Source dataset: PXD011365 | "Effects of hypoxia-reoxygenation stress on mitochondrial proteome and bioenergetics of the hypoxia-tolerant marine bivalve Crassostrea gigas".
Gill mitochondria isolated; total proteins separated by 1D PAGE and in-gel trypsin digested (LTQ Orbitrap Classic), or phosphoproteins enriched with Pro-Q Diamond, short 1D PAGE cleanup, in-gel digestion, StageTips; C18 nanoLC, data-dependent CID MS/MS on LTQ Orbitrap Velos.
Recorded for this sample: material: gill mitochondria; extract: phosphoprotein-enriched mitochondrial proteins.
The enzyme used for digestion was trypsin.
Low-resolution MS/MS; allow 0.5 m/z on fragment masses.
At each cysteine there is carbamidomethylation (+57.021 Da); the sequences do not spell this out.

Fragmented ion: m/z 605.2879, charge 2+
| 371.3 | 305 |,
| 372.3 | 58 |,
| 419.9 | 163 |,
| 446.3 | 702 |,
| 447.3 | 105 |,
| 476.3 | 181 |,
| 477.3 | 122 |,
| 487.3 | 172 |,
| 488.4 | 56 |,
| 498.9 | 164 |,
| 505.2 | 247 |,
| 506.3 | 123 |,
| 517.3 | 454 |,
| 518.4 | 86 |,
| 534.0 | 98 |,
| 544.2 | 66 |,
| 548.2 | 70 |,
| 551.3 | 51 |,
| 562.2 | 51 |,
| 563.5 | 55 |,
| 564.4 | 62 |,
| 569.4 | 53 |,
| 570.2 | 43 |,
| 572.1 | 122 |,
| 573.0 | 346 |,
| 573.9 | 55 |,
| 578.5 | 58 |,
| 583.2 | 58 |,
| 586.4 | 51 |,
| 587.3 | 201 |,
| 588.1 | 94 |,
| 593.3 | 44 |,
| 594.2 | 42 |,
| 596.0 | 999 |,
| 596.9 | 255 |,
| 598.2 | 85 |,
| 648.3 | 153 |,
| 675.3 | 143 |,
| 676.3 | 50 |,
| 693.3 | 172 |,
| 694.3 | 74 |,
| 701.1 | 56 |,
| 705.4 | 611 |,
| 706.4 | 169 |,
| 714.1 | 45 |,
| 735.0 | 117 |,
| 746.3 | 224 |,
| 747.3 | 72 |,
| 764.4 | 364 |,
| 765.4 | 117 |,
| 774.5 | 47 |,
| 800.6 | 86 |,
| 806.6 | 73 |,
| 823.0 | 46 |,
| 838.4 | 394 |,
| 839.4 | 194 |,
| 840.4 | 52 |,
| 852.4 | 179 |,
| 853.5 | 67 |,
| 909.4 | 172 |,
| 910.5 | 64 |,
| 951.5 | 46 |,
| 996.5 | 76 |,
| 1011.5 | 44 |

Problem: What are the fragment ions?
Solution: 446.3: y4; 517.3: y5 +A; 648.3: y6 +M; 705.4: y7 +G; 852.4: y8 +F; 909.4: y9 +G; 996.5: y10 +S; 498.9: y10^2; 548.2: y11^2 +V; 505.2: b6; 562.2: b7 +G; 693.3: b8 +M; 764.4: b9 +A; 487.3: b6-H2O; 544.2: b7-H2O; 675.3: b8-H2O; 746.3: b9-H2O; 596.0: parent-H2O^2; 447.3: y4 13C; 488.4: b6-H2O 13C; 518.4: y5 13C; 676.3: b8-H2O 13C; 694.3: b8 13C; 706.4: y7 13C; 747.3: b9-H2O 13C; 765.4: b9 13C; 853.5: y8 13C; 910.5: y9 13C

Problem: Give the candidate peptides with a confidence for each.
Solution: GGVSGFGMAPSSR (confidence 0.99)

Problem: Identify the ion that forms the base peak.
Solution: At m/z 596.0: parent-H2O^2, corresponding to the whole peptide after loss of water.

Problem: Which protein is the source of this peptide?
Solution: Derlin (CGI_10023795, K1R606), residues 217 to 229; the same sequence is also encoded elsewhere (other genes: 2).